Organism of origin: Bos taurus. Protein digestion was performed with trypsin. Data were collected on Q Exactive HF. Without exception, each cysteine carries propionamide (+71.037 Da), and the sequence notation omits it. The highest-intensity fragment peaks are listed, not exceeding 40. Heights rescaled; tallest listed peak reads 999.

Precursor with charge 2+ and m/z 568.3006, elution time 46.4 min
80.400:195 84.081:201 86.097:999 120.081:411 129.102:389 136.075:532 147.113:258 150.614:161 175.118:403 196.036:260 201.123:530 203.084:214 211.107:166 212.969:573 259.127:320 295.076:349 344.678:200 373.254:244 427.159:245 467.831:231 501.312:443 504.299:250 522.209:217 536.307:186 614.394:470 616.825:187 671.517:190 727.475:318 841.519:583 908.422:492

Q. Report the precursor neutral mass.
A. Evaluating 2 × (m/z − 1.00728) gives 1134.587 Da.

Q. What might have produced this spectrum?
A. M[Oxidation]M[Oxidation]NLLQVVR
Assignment confidence: 0.99

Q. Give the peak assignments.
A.
y1 175.118
y3 373.254
y4 501.312
y5 614.394
y6 727.475
y7 841.519
b2 295.076
b4 522.209
imm. L/I 86.097

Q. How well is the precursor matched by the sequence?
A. With a calculated m/z of 568.3017, the error comes to -2.0 ppm.

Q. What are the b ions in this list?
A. b2 and b4.

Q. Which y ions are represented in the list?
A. y1, y3, y4, y5, y6 and y7.